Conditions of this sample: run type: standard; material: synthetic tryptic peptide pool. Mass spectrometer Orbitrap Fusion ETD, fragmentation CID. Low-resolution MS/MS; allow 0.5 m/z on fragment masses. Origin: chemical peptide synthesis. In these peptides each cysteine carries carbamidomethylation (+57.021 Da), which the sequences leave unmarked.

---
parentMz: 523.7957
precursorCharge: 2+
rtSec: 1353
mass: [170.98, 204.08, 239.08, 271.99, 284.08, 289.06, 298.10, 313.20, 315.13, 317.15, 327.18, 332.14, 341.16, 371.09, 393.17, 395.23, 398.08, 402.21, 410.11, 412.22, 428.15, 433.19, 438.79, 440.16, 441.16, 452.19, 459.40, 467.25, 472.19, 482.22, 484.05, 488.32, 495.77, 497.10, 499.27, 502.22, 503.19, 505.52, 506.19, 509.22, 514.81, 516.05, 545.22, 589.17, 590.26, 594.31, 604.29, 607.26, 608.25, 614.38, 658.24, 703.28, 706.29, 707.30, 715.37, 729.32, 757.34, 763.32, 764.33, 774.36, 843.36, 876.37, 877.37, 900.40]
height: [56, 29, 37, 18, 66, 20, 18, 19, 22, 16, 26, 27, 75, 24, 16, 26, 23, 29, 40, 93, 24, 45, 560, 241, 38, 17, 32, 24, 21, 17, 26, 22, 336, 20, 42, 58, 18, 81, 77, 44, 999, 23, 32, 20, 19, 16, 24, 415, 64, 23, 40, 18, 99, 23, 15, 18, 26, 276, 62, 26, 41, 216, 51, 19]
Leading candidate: AVLGVSSTQGK (prob. 99%)
Modifications: none
Chemical formula: C44H79N13O16
Theoretical neutral mass: 1045.5768 Da
Matched intensity: 74%
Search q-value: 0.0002
Measured neutral mass: 1045.577 Da
Order not fixed by the main ion series: A1-V2
Matched peaks: {"b2": 170.98, "y2": 204.08, "b3": 284.08, "y3-NH3": 315.13, "y3": 332.14, "b4": 341.16, "a5": 412.22, "y4": 433.19, "y9++": 438.79, "b5": 440.16, "b5 13C": 441.16, "a6": 499.27, "y5-H2O": 502.22, "b6-H2O": 509.22, "precursor-H2O++": 514.81, "y6-H2O": 589.17, "y6": 607.26, "y6 13C": 608.25, "b7": 614.38, "y7": 706.29, "y7 13C": 707.30, "y8": 763.32, "y8 13C": 764.33, "b9": 843.36, "y9": 876.37, "y9 13C": 877.37, "b10": 900.40}